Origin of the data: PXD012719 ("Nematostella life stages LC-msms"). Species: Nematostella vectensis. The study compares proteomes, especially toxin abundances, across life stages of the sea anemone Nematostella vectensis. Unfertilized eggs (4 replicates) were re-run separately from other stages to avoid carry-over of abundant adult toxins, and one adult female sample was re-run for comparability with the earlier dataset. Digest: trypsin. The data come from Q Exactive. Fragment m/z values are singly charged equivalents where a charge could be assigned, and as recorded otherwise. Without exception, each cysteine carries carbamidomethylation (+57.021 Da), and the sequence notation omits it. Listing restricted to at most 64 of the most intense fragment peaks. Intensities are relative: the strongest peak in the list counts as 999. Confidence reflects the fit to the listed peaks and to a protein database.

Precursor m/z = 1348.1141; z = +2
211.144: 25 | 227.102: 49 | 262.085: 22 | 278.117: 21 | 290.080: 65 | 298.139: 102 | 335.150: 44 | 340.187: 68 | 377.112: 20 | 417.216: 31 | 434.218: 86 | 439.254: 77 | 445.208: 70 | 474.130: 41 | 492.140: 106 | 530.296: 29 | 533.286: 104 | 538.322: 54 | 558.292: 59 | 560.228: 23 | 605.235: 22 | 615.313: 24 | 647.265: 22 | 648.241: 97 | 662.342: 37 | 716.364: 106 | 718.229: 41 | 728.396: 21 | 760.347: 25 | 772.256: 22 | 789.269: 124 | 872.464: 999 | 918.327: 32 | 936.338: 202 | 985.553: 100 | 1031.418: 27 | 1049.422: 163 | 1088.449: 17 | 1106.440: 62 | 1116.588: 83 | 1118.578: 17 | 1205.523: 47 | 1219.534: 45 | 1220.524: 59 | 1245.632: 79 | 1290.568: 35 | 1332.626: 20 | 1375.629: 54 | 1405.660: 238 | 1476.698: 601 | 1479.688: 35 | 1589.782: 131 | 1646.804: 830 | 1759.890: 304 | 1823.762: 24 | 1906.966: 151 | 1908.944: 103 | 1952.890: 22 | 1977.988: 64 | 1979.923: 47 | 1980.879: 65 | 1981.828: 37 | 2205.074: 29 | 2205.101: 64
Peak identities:
y2+: 335.15
y3+: 434.22
y4+: 533.29
y7+: 872.46
y8+: 985.55
y9+: 1116.59
y10+: 1245.63
y11+: 1405.66
y12+: 1476.70
y13+: 1589.78
y14+: 1646.80
y15+: 1759.89
y16+: 1906.97
y17+: 1977.99
b2+: 290.08
b3+: 377.11
b4+: 492.14
b6+: 718.23
b7+: 789.27
b8+: 936.34
b9+: 1049.42
b10+: 1106.44
b11+: 1219.53
b12+: 1290.57
b16+: 1823.76
b4-H2O+: 474.13
b8-H2O+: 918.33
b9-H2O+: 1031.42
a2+: 262.09
internal-IP: 211.14
internal-PE: 227.10
internal-PEA: 298.14
internal-PLE: 340.19
internal-PLEV: 439.25
internal-PEAF: 445.21
internal-PLEVV: 538.32
internal-PEAFI: 558.29
internal-PEAFIG: 615.31
Peptide candidates:
1) CESDPEAFIGIACEMIPLEVVCR (very high, 99%)
PTMs: only the fixed ones
Molecular formula: C114H183N29O38S4
Calculated monoisotopic mass: 2694.2162 Da
Precursor error: -0.9 ppm
Matched intensity: 83%
Bond coverage: 17 of 22
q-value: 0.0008
Species: Nematostella vectensis
Precursor neutral mass: 2694.214 Da